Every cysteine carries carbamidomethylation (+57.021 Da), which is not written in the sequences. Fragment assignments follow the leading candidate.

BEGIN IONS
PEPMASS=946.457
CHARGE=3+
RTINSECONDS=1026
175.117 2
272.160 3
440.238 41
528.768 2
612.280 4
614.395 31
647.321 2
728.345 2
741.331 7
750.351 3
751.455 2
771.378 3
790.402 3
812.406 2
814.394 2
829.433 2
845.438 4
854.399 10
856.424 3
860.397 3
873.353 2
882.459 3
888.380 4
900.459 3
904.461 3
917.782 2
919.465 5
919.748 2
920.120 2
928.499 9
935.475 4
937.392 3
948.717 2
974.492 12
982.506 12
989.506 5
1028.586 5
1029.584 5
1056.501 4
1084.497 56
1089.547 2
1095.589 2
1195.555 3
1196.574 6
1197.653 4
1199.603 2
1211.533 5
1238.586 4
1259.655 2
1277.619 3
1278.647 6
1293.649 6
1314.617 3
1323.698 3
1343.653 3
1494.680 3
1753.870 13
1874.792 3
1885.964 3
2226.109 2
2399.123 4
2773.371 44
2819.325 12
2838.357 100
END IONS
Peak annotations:
175.117 y1
440.238 y4
612.280 y6
741.331 y7
854.399 y8
888.380 b8
982.506 y9
1056.501 a10
1084.497 b10
1095.589 y10
1238.586 b12
1343.653 y12
1494.680 b14
1753.870 y16
2226.109 b20
Putative IDs:
* SGQSEDRQPVPGQQM(+15.99)TLKIEGDHGAR - 0.90
Calculated mass: 2836.3522 Da
Matched intensity: 33%
Protein's organism: Homo sapiens
Order taken from the database: S1-Q8, P9-V10, P11-G12, M15-T16, G21-D22, H23-A25

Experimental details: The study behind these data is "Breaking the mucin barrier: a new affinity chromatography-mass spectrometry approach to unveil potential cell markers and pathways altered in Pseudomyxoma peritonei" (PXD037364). Species in the dataset: Homo sapiens and Trypanosoma cruzi cruzi. The peptides result from digestion with trypsin. Instrument for these spectra: TripleTOF 6600.